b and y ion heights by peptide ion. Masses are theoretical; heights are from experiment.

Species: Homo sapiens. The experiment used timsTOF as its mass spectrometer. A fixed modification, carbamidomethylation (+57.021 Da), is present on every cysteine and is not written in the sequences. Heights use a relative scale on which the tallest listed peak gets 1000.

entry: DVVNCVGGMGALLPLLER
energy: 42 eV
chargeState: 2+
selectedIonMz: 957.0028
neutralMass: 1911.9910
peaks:
m/z 627.3824 (1000) y5
m/z 1226.6925 (406) y12
m/z 1485.7916 (325) y14
m/z 981.6091 (305) y9
m/z 932.3964 (297) b9
m/z 687.3130 (279) b6
m/z 744.3345 (234) b7
m/z 740.4665 (211) y6
m/z 989.4179 (208) b10
m/z 304.1616 (206) y2
m/z 530.3297 (206) y4
m/z 428.2140 (198) b4
m/z 417.2456 (193) y3
m/z 588.2446 (185) b5
m/z 853.5505 (185) y7
m/z 924.5877 (182) y8
m/z 1173.5391 (154) b12
m/z 1169.6711 (148) y11
m/z 1060.4551 (130) b11
m/z 801.3560 (115) b8
m/z 1112.6497 (102) y10
m/z 1325.7610 (96) y13
m/z 1286.6232 (83) b13

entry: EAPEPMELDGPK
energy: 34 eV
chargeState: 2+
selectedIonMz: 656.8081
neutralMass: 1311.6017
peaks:
m/z 886.4339 (1000) y8
m/z 658.3406 (533) y6
m/z 529.2980 (311) y5
m/z 897.4022 (244) b8
m/z 1112.5293 (209) y10
m/z 789.3811 (199) y7
m/z 416.2140 (189) y4
m/z 298.1397 (170) b3
m/z 1015.4765 (168) y9
m/z 427.1823 (105) b4
m/z 301.1870 (102) y3
m/z 1183.5664 (90) y11
m/z 1069.4507 (82) b10
m/z 1012.4292 (53) b9

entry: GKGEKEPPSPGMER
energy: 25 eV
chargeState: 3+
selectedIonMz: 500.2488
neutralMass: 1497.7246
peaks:
m/z 500.2318 (1000) y9^2
m/z 295.1418 (545) y5^2
m/z 589.2762 (452) y5
m/z 657.3113 (410) y12^2
m/z 387.1842 (365) y7^2
m/z 773.3610 (348) y7
m/z 412.2191 (338) b8^2
m/z 243.1452 (310) b3
m/z 910.4629 (307) b9
m/z 363.6927 (272) b7^2
m/z 500.2827 (272) b5
m/z 870.4138 (228) y8
m/z 455.7351 (200) b9^2
m/z 662.8137 (172) b13^2
m/z 676.3083 (159) y6
m/z 999.4564 (114) y9

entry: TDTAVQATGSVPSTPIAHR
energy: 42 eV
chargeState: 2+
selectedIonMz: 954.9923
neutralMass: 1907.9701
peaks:
m/z 1222.6538 (1000) y12
m/z 383.2150 (827) y3
m/z 616.2937 (785) b6
m/z 389.1667 (769) b4
m/z 488.2351 (760) b5
m/z 932.4319 (744) b10
m/z 1121.6062 (694) y11
m/z 977.5527 (645) y9
m/z 878.4843 (587) y8
m/z 781.4315 (455) y7
m/z 593.3518 (438) y5
m/z 1031.5004 (405) b11
m/z 687.3308 (397) b7
m/z 1064.5847 (397) y10
m/z 788.3785 (388) b8
m/z 845.4000 (347) b9
m/z 1421.7495 (289) y14

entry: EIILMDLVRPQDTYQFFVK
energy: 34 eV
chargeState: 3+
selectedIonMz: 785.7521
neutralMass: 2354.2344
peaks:
m/z 714.8671 (1000) y11^2
m/z 943.9771 (833) y15^2
m/z 1000.5192 (699) y16^2
m/z 1057.0612 (682) y17^2
m/z 356.2180 (595) b3
m/z 878.4568 (439) y14^2
m/z 469.3021 (410) b4
m/z 715.3695 (324) b6

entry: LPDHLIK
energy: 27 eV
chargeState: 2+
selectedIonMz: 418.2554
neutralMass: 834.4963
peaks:
m/z 463.2299 (1000) b4
m/z 625.3668 (777) y5
m/z 722.4196 (481) y6
m/z 576.3140 (398) b5
m/z 510.3398 (196) y4
m/z 373.2809 (129) y3
m/z 260.1969 (85) y2
m/z 689.3981 (73) b6

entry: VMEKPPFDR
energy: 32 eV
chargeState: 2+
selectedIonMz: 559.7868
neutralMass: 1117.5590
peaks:
m/z 631.3198 (1000) y5
m/z 534.2671 (345) y4
m/z 231.1162 (245) b2
m/z 360.1588 (227) b3
m/z 759.4148 (195) y6
m/z 1019.4979 (190) y8
m/z 888.4574 (168) y7
m/z 488.2537 (163) b4
m/z 944.4546 (104) b8

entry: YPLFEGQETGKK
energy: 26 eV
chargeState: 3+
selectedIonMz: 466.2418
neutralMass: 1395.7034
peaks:
m/z 1023.5106 (1000) y9
m/z 617.3273 (533) y11^2
m/z 568.8010 (467) y10^2
m/z 512.2589 (444) y9^2
m/z 374.2034 (370) y7^2
m/z 562.3195 (333) y5
m/z 835.3985 (315) b7
m/z 521.2758 (278) b4
m/z 374.2074 (270) b3
m/z 433.2769 (270) y4
m/z 747.3995 (237) y7
m/z 261.1234 (222) b2
m/z 275.2078 (200) y2
m/z 332.2292 (200) y3
m/z 650.3184 (163) b5
m/z 876.4421 (163) y8
m/z 707.3399 (159) b6
m/z 964.4411 (159) b8

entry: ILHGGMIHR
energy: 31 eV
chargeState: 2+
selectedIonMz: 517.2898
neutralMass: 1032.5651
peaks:
m/z 670.3453 (1000) y6
m/z 312.1779 (250) y2
m/z 807.4042 (247) y7
m/z 364.2343 (201) b3
m/z 613.3239 (185) y5
m/z 425.2619 (175) y3
m/z 556.3024 (151) y4
m/z 609.3177 (145) b6
m/z 421.2558 (139) b4
m/z 722.4018 (113) b7
m/z 920.4883 (95) y8

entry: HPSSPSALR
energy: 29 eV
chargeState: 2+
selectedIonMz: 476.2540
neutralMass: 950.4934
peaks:
m/z 717.3890 (1000) y7
m/z 814.4418 (703) y8
m/z 630.3569 (419) y6
m/z 664.3049 (398) b7
m/z 777.3890 (378) b8
m/z 543.3250 (313) y5
m/z 235.1190 (281) b2
m/z 446.2722 (211) y4